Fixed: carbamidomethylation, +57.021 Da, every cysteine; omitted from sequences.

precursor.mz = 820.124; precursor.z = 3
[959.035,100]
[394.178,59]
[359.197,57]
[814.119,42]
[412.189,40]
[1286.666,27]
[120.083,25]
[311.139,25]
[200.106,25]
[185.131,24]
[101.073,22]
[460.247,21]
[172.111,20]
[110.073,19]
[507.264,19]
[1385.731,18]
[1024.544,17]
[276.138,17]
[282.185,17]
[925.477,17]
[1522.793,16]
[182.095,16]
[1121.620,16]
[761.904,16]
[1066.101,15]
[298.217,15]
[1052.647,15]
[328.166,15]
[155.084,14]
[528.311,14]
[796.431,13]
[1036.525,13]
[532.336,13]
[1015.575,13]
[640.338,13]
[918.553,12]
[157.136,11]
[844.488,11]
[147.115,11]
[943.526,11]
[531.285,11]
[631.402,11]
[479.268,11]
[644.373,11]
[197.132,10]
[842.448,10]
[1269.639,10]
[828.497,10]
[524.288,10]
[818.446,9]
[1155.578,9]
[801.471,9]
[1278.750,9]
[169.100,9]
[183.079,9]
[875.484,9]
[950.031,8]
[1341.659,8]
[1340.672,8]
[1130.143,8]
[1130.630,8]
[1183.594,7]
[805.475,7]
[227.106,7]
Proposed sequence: QAQTLPAILHVDEVDALLATPDK (confidence 99%)
Elemental formula: C109H180N28O36 | Theoretical neutral mass: 2457.3115 Da | Explained intensity: 69% | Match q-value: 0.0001 | Neutral mass: 2457.350 Da | Residues whose order the peaks leave open: Q1-A2, P6-I8, D12-V14, A16-L17, P21-D22
Matched peaks: 147.115 (y1); 359.197 (y3); 460.247 (y4); 531.285 (y5); 644.373 (y6); 828.497 (y8); 943.526 (y9); 1286.666 (y12); 1385.731 (y13); 1522.793 (y14); 761.904 (y14++); 818.446 (y15++); 959.035 (y18++); 1015.575 (y19++); 1066.101 (y20++); 200.106 (b2); 328.166 (b3); 1269.639 (y12-NH3); 950.031 (y18-H2O++); 1121.620 (y21-NH3++); 182.095 (b2-H2O); 183.079 (b2-NH3); 311.139 (b3-NH3); 412.189 (b4-NH3); 524.288 (b5-H2O); 805.475 (b8-H2O); 918.553 (b9-H2O); 528.311 (b10-H2O++); 842.448 (b16-H2O++); 101.073 (a1); 172.111 (a2); 814.119 (prec-H2O+++); 157.136 (AI-CO internal); 169.100 (PA internal); 185.131 (AI internal); 282.185 (LPA internal); 298.217 (AIL internal); 532.336 (PAILH internal); 631.402 (PAILHV internal); 110.073 (imm H)

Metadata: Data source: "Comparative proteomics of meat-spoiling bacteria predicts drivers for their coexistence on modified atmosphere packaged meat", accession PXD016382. Sample details: material: bacterial cells; medium: meat simulation medium; time: exponential growth phase. Protease: trypsin. Run on Q Exactive HF-X, fragmented with HCD.